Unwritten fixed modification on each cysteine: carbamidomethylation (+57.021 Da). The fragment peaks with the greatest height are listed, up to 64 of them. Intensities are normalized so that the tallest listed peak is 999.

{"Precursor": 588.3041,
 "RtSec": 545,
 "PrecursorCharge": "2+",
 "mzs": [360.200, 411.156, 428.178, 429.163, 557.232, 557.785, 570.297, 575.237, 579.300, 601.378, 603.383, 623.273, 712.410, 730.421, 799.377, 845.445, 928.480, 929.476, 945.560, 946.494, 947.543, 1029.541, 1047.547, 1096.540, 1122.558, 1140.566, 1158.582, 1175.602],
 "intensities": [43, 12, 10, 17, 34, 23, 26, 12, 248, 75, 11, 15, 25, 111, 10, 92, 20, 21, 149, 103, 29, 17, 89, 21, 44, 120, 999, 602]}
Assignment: QTTDEKLNAR (confidence 0.99)
Chemical formula: C47H82N16O19; Mass error: -0.5 ppm; Share of listed intensity explained: 50%; Bonds covered: 6 of 9; From protein: RagB/SusD domain protein (Fjoh_1406, A5FK32); Protein positions: 144-153; Species: Flavobacterium johnsoniae; Precursor neutral mass: 1174.594 Da; Order not fixed by the main ion series: K6-L7, N8-R10
Identified fragments: 360.20 [y3], 428.18 [b4-H2O], 429.16 [b4-NH3], 575.24 [b5], 579.30 [precursor-H2O^2+], 601.38 [y5], 712.41 [y6-H2O], 730.42 [y6], 799.38 [b7-NH3], 845.45 [y7], 928.48 [y8-H2O], 929.48 [y8-NH3], 946.49 [y8], 1029.54 [y9-H2O], 1047.55 [y9], 1175.60 [precursor]

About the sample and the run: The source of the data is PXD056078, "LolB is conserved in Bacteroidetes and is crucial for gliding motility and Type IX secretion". Organism: Flavobacterium johnsoniae. Digested with trypsin. Measurements were performed with timsTOF Pro as the instrument.